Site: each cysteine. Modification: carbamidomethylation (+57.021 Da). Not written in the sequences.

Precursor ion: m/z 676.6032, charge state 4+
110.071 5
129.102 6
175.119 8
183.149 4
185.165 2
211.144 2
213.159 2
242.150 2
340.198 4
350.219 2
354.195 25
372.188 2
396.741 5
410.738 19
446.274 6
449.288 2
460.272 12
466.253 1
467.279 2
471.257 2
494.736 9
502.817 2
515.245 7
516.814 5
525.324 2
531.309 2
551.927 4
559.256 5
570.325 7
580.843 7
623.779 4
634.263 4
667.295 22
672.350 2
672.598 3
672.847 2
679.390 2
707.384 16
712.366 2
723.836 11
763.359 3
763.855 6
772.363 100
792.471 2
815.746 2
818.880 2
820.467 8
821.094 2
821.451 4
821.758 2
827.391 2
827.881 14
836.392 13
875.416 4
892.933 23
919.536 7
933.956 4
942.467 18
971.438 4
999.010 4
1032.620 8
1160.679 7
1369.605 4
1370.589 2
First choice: GGKEVVHIVLQPLSEEPTRPCSDR
Assignment confidence: 99%
Calculated monoisotopic mass: 2702.3810 Da; Matched intensity: 88%; Backbone bonds with an ion: 16 of 23; From protein: MSP (Major sperm protein) domain-containing protein (TGME49_318160, A0A125YLG8); Residues: 62-85
Assigned peaks:
175.119,y1+
634.263,y5+
494.736,y8++
559.256,y9++
623.779,y10++
667.295,y11++
723.836,y12++
772.363,y13++
515.245,y13+++
836.392,y14++
892.933,y15++
942.467,y16++
999.010,y17++
821.094,y21+++
372.188,b4+
471.257,b5+
570.325,b6+
707.384,b7+
354.195,b7++
820.467,b8+
410.738,b8++
919.536,b9+
460.272,b9++
1032.620,b10+
516.814,b10++
1160.679,b11+
580.843,b11++
971.438,y8-NH3+
763.359,y13-H2O++
763.855,y13-NH3++
827.391,y14-H2O++
827.881,y14-NH3++
933.956,y16-NH3++
679.390,a7+
792.471,a8+
672.350,prec-NH3++++
183.149,PL-CO internal
185.165,IV-CO internal
211.144,PL internal
213.159,IV internal
242.150,LQ internal
350.219,VHI internal
449.288,VVHI internal
110.071,imm(H)
672.598,prec-NH3++++ isotope
672.847,prec-NH3++++ 2nd isotope

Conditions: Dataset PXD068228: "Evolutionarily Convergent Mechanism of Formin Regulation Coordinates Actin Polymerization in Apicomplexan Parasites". Material from Toxoplasma gondii ME49 was analysed. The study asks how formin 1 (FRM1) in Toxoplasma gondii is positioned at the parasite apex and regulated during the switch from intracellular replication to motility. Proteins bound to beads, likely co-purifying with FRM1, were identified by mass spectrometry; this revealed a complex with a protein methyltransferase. Experimental condition: strain: ME49; extract: in-gel tryptic digest. Peptides were produced with trypsin as the protease. MS/MS acquired on Orbitrap Eclipse.